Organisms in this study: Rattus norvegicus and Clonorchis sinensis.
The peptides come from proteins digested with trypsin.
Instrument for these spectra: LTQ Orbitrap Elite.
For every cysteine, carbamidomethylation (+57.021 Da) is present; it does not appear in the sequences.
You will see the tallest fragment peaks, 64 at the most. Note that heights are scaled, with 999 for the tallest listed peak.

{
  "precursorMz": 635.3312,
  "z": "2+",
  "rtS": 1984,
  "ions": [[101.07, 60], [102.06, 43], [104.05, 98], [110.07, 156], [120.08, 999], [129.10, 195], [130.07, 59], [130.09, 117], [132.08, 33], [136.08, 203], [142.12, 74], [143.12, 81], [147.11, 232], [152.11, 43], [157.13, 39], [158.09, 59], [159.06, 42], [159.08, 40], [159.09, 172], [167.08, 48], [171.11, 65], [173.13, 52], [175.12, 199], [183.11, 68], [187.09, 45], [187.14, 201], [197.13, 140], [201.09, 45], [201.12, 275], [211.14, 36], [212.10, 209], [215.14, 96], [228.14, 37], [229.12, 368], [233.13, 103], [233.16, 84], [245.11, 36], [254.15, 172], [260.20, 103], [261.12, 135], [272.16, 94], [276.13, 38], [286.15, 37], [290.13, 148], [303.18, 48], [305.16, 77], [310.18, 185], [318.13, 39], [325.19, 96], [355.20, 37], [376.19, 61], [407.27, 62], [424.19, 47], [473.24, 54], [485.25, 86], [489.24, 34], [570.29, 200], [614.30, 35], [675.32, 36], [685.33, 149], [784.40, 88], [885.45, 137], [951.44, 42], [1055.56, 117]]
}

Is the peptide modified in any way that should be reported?
No reportable modification.

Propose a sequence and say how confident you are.
LDFPNLPYYK
Estimated probability: 99%

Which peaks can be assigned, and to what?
{"y1": 147.11, "y2": 310.18, "y4": 570.29, "b2": 229.12, "b3": 376.19, "b4": 473.24, "y1-H2O": 129.10, "y1-NH3": 130.09, "a2": 201.12, "int. PNL": 325.19, "int. PYY": 424.19, "imm. F": 120.08, "imm. Y": 136.08}

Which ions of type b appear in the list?
b2, b3 and b4.